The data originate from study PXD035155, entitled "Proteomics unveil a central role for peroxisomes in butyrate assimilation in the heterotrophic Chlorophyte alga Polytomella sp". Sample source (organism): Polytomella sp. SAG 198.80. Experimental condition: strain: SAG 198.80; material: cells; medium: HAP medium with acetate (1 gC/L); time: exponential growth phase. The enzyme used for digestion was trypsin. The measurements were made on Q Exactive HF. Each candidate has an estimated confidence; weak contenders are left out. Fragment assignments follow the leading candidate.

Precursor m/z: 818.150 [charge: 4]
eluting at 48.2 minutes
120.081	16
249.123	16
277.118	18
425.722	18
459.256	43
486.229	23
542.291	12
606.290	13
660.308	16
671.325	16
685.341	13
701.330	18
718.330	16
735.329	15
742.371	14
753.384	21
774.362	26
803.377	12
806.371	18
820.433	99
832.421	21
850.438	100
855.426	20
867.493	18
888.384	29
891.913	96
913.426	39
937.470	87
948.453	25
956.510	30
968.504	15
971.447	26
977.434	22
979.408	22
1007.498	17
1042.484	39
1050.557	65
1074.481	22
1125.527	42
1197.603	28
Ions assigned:
459.256 → y5
956.510 → b8
486.229 → b4-H2O
977.434 → y10
806.371 → y8
277.118 → b2
249.123 → a2
120.081 → imm(F)
735.329 → y7
742.371 → y8-CH4SO
606.290 → y6
542.291 → y6-CH4SO
Assignment: FELNKPLNPNFFLSHSLFM(ox)GNAEM(ox)PTGGK (90%)
PTMs: oxidation on M19 and oxidation on M24
Calculated monoisotopic mass: 3268.5685 Da
Intensity explained: 20%
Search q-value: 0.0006